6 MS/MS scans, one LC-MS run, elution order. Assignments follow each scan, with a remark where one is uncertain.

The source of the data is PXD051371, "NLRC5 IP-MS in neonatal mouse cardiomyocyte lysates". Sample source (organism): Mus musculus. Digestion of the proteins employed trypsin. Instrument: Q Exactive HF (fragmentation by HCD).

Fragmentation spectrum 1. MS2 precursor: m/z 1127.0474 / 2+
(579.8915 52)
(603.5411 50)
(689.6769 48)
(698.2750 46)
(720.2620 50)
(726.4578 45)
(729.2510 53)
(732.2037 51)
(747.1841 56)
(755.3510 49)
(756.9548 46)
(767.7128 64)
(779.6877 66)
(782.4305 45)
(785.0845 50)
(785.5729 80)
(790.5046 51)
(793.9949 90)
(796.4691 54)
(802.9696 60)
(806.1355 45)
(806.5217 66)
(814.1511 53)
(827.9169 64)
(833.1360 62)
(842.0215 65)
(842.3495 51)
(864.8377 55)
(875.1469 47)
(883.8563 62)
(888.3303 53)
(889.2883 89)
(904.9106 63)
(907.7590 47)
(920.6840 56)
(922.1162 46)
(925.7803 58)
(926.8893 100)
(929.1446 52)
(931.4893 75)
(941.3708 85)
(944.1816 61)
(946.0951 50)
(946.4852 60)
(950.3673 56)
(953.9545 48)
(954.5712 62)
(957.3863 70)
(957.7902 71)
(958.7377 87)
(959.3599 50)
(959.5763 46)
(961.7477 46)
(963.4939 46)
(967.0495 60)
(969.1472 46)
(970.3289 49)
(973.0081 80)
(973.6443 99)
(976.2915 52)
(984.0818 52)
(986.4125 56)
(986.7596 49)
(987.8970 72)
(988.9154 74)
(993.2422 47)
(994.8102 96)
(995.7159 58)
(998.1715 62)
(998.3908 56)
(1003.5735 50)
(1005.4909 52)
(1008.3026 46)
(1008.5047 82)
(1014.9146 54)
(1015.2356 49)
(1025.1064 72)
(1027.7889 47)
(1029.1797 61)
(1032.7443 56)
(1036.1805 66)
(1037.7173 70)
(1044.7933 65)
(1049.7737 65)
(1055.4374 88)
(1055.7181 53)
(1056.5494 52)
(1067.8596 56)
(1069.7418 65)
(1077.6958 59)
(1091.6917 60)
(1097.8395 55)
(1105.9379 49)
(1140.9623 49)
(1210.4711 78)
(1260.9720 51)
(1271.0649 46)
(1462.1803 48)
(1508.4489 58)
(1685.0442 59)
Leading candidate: none found

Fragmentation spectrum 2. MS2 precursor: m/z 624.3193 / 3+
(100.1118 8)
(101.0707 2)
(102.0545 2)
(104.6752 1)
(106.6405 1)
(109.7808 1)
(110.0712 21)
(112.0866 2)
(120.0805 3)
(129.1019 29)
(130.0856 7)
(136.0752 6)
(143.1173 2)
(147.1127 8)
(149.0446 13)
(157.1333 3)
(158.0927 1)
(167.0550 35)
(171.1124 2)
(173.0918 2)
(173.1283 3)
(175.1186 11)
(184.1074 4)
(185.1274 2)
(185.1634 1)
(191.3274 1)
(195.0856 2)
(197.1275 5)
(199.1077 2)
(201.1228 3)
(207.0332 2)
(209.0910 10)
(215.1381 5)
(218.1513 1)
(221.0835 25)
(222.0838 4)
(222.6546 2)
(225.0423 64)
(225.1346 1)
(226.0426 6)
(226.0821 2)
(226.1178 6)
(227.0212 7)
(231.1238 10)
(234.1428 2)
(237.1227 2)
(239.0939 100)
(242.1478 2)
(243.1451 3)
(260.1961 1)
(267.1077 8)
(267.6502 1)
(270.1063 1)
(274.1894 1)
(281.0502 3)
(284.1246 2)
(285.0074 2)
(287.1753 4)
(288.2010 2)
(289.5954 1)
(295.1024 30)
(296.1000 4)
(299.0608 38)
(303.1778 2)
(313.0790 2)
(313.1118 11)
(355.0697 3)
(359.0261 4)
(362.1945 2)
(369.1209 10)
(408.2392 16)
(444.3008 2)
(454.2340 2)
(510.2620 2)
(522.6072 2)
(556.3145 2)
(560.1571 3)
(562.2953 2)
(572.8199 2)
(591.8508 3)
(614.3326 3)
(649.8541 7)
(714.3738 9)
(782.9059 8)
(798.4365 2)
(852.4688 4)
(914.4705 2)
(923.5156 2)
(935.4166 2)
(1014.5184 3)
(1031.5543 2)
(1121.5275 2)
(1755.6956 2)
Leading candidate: NKHEAM(+15.99)ITDLEERLR, good
Assigned peaks:
102.0545 imm E
110.0712 imm H
112.0866 imm R-NH3
158.0927 y1-NH3
175.1186 y1
222.6546 y3++
225.1346 b2-H2O
226.1178 b2-NH3
243.1451 b2
287.1753 y4++
288.2010 y2
362.1945 b3-H2O
408.2392 y6++
444.3008 y3
556.3145 y4-NH3
572.8199 y9++
798.4365 y6-NH3
1014.5184 y8-NH3
1031.5543 y8

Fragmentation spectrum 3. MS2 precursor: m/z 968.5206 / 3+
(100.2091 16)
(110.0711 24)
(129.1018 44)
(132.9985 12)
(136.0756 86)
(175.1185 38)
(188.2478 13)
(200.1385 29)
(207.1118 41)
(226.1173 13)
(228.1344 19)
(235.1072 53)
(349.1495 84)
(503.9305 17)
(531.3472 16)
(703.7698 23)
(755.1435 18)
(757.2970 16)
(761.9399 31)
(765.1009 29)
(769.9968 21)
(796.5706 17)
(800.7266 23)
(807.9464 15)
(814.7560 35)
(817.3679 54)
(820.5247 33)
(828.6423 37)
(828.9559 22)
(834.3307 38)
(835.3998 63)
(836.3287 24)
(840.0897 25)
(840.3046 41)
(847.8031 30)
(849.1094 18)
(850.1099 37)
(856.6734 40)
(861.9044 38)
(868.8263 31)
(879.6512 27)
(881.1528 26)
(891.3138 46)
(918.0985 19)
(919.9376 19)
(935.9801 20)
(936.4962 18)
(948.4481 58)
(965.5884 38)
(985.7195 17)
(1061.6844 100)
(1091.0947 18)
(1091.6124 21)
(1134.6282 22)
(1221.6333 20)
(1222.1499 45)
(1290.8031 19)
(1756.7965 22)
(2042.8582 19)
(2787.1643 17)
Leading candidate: YANLSSSSSTASESQLTKPGVIRPVPVK, tentative
Assigned peaks:
129.1018 y1-H2O
136.0756 imm Y
207.1118 a2
235.1072 b2
349.1495 b3
531.3472 y10++
1061.6844 y10
1091.0947 y21++
1134.6282 y22++
1290.8031 y12

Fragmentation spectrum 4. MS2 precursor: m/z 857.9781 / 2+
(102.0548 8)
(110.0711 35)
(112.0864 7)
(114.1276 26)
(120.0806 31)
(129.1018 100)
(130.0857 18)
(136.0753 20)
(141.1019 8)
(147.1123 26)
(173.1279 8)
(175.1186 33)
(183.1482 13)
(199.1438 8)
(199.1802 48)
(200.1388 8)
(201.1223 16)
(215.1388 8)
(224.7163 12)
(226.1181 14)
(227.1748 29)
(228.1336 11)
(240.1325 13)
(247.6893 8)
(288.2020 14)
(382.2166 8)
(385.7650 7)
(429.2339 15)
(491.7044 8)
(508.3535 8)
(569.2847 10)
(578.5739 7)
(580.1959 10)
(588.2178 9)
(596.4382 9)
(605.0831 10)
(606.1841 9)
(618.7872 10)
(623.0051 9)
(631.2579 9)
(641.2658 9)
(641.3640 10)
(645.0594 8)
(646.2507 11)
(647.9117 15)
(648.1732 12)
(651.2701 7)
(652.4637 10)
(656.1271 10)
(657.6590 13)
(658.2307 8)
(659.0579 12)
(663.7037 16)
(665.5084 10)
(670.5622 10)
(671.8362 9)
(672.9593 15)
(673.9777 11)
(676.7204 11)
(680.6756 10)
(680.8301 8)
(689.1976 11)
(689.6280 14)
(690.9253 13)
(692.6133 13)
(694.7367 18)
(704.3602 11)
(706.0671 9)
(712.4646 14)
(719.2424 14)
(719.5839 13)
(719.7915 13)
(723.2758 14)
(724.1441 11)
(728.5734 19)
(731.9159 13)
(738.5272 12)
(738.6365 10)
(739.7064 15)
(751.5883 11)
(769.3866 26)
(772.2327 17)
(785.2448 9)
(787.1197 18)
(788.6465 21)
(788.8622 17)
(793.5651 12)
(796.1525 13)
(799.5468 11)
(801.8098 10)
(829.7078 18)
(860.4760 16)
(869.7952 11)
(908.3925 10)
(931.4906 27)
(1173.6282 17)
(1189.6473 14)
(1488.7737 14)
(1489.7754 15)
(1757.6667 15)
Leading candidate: LISDINKAWERLEK, good
Assigned peaks:
102.0548 imm E
112.0864 imm R-NH3
129.1018 y1-H2O
130.0857 y1-NH3
147.1123 y1
199.1802 a2
227.1748 b2
429.2339 b4
931.4906 y7
1173.6282 y9
1488.7737 y12
1489.7754 y12 M+1

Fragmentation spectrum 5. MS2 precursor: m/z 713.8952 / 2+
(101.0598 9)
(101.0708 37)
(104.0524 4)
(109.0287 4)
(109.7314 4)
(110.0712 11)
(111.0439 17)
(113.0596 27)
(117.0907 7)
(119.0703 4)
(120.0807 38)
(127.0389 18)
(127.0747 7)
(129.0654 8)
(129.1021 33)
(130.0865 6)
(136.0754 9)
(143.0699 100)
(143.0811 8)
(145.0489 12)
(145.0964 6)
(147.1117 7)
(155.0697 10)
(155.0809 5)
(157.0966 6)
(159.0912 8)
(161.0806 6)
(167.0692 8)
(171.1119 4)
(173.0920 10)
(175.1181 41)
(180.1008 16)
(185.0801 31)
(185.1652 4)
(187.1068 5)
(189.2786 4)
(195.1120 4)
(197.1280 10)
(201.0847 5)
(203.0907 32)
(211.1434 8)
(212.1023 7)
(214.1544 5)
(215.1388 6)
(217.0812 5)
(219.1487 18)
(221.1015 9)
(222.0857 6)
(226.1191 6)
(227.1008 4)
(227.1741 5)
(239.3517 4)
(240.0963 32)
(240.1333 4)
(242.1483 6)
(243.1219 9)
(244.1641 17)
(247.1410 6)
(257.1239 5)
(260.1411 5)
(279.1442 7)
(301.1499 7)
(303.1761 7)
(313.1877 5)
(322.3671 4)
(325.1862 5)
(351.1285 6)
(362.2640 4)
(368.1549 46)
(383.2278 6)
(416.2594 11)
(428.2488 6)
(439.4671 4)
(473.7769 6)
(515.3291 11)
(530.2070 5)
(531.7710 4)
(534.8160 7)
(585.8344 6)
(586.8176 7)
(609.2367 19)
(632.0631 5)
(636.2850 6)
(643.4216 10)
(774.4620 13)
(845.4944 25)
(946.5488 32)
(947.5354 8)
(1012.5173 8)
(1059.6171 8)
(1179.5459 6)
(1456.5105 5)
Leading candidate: (-17.03)-QQQLTAMKVIQR, tentative; else (-17.03)-QQQLTAMKVLQR, tentative
Mass alone cannot separate the I and L versions.
Assigned peaks for the leading candidate:
101.0708 imm Q
104.0524 imm M
175.1181 y1
212.1023 a2
222.0857 b2-H2O
240.0963 b2
303.1761 y2
351.1285 b3-NH3
368.1549 b3
416.2594 y3
473.7769 y8++
515.3291 y4
585.8344 y10-NH3++
643.4216 y5
774.4620 y6
845.4944 y7
946.5488 y8

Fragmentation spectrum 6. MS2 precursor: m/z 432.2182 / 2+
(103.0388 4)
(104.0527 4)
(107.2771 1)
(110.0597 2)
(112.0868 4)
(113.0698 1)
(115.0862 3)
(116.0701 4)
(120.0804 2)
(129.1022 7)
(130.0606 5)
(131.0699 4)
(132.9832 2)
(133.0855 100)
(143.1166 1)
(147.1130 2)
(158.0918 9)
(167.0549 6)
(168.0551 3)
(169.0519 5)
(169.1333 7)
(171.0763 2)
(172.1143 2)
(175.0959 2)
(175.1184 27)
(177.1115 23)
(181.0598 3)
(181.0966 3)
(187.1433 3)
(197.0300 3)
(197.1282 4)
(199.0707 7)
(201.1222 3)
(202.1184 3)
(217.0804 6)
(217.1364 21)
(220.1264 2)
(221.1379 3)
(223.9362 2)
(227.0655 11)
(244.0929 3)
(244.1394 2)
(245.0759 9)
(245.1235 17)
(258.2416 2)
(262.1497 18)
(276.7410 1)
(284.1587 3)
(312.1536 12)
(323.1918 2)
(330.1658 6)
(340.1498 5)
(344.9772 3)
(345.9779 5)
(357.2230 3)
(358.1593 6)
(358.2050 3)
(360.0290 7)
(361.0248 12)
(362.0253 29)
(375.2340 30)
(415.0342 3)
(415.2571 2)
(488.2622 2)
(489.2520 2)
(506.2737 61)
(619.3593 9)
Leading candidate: unassigned